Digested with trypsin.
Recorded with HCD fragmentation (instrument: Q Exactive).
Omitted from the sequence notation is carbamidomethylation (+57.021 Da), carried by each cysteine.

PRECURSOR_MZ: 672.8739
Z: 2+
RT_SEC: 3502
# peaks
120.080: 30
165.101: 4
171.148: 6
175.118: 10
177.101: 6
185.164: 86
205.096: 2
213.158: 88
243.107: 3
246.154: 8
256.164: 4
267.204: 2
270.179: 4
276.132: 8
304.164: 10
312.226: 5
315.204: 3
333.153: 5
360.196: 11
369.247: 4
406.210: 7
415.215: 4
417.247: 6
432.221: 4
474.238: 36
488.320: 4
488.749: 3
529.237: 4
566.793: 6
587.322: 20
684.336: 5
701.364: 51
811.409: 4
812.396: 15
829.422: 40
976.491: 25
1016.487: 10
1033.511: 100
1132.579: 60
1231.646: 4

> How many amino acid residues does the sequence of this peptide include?
Residues: 12.

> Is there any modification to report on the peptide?
No.

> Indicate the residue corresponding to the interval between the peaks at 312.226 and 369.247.
gap=57.021; residue=glycine (G); residue mass=57.021

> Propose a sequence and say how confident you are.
{"LVVGFQNLNNAR": 0.99}

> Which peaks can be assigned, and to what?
{"1033.51": "y9", "213.16": "b2", "185.16": "a2", "1132.58": "y10", "701.36": "y6", "829.42": "y7", "474.24": "y4", "120.08": "Imm-F", "976.49": "y8", "587.32": "y5", "812.40": "y7-NH3", "360.20": "y3", "175.12": "y1", "1016.49": "y9-NH3", "304.16": "int(VGF)", "246.15": "y2", "276.13": "int(FQ)", "177.10": "int(GF-CO)", "566.79": "y10(2+)", "684.34": "y6-NH3", "333.15": "int(GFQ)", "312.23": "b3", "256.16": "int(VVG)", "1231.65": "y11", "415.22": "y7(2+)", "432.22": "int(VGFQ)", "369.25": "b4", "488.75": "y8(2+)", "243.11": "int(QN)", "205.10": "int(GF)"}

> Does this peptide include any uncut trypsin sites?
None were missed.

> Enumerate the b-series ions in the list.
b2, b3 and b4.